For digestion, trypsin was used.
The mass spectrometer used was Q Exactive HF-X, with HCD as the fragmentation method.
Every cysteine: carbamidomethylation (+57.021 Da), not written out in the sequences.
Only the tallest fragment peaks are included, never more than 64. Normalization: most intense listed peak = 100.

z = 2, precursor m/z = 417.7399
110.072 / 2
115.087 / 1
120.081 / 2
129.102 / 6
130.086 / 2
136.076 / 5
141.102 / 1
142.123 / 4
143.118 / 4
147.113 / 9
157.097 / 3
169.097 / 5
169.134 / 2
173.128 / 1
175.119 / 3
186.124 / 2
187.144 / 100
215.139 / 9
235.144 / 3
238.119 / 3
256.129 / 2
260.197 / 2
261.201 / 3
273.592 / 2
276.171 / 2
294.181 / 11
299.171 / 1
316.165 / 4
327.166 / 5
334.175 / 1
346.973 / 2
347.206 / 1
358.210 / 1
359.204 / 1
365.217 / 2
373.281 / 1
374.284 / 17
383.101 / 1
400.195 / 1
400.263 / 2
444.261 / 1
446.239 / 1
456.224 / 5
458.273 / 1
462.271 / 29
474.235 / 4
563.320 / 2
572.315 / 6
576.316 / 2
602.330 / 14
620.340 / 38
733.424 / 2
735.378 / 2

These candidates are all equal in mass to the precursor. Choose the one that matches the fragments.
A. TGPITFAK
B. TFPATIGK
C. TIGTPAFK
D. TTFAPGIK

Option C.

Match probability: 0.99
Annotation: 120.081 Imm-F, 129.102 y1-18, 130.086 y1-17, 141.102 internal PA-28, 147.113 y1, 169.097 internal PA, 187.144 a2, 215.139 b2, 238.119 internal GTP-18, 256.129 internal GTP, 276.171 y2-18, 294.181 y2, 316.165 internal PAF, 327.166 internal GTPA, 347.206 y3-18, 358.210 y7-18^2+, 365.217 y3, 444.261 y4-18, 462.271 y4, 563.320 y5, 602.330 y6-18, 620.340 y6, 733.424 y7